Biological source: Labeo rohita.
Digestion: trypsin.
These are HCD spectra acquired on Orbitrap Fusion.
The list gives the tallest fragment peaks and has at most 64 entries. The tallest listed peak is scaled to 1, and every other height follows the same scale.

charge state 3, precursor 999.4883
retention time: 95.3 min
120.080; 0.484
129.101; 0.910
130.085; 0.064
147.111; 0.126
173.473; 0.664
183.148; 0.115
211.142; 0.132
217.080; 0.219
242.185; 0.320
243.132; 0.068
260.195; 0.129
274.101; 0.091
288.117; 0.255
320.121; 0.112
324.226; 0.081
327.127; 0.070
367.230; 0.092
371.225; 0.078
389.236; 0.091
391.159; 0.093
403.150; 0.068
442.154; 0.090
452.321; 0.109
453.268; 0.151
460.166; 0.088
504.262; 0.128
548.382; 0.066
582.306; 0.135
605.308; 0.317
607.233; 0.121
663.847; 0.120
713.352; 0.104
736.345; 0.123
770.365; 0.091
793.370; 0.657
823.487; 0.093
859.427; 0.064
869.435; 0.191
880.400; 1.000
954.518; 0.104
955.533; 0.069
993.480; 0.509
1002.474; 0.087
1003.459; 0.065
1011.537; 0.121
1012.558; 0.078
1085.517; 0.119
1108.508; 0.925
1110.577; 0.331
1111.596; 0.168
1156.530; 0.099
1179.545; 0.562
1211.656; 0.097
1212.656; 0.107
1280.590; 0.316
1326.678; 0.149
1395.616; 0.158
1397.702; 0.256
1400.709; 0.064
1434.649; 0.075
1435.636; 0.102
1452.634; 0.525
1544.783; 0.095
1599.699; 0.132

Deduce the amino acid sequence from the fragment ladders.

The neutral mass of the precursor (m/z 999.4883, 3+) is 2995.443 Da.

y ladder from the C-terminus, baseline water + proton = 19.018:
y1 147.111: +128.093 = K
y2 260.195: +113.084 = L/I
y3 389.236: +129.041 = E
y4 504.262: +115.026 = D
y5 605.308: +101.046 = T
y6 736.345: +131.037 = M
y7 793.370: +57.025 = G
y8 880.400: +87.030 = S
y9 993.480: +113.080 = L/I
y10 1108.508: +115.028 = D
y11 1179.545: +71.037 = A
y12 1280.590: +101.045 = T
y13 1395.616: +115.026 = D
y14 1452.634: +57.018 = G
y15 1599.699: +147.065 = F
What is left from the last y ion to MH+: 1396.75 = a gap of unknown composition

b ladder (N-terminus first), start = proton (1.007):
b2 242.185: +241.178 = possibly K + L/I (order not shown)
b4 452.321: +210.136 = possibly L/I + P (order not shown)
b? 823.487: +371.166 = a gap of unknown composition
b? 954.518: +131.031 = M
b? 1011.537: +57.019 = G
b? 1211.656: +200.119 = possibly L/I + S, or T + V (order not shown)
b? 1326.678: +115.022 = D
b? 1397.702: +71.024 = A
b? 1544.783: +147.081 = F

Putting the steps together: <241.178><210.136><371.166>MG<200.119>DAFGDTADLSGMTDELK. This is not a full sequence. Any L could be I.

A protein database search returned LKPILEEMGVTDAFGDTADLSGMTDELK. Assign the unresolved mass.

LK weighs 241.179, for the gap of 241.178.
PI weighs 210.137, for the gap of 210.136.
LEE weighs 371.169, for the gap of 371.166.
VT weighs 200.116, for the gap of 200.119.
Its calculated mass is 2995.441 Da, and the precursor gives 2995.443.

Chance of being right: 99%
Annotation:
* 147.111 = y1
* 260.195 = y2
* 389.236 = y3
* 504.262 = y4
* 605.308 = y5
* 736.345 = y6
* 793.370 = y7
* 880.400 = y8
* 993.480 = y9
* 1108.508 = y10
* 1179.545 = y11
* 1280.590 = y12
* 1395.616 = y13
* 1452.634 = y14
* 1599.699 = y15
* 242.185 = b2
* 452.321 = b4
* 823.487 = b7
* 954.518 = b8
* 1011.537 = b9
* 1211.656 = b11
* 1326.678 = b12
* 663.847 = b12^2
* 1397.702 = b13
* 1544.783 = b14
* 1002.474 = b19^2
* 129.101 = y1-18
* 130.085 = y1-17
* 371.225 = y3-18
* 548.382 = b5-17
* 183.148 = PI-28 internal
* 211.142 = PI internal
* 217.080 = TD internal
* 243.132 = LE internal
* 274.101 = GDT internal
* 288.117 = TDA internal
* 320.121 = FGD internal
* 324.226 = PIL internal
* 391.159 = DAFG internal
* 453.268 = PILE internal
* 582.306 = PILEE internal
* 120.080 = imm(F)
* 1212.656 = b11 M+1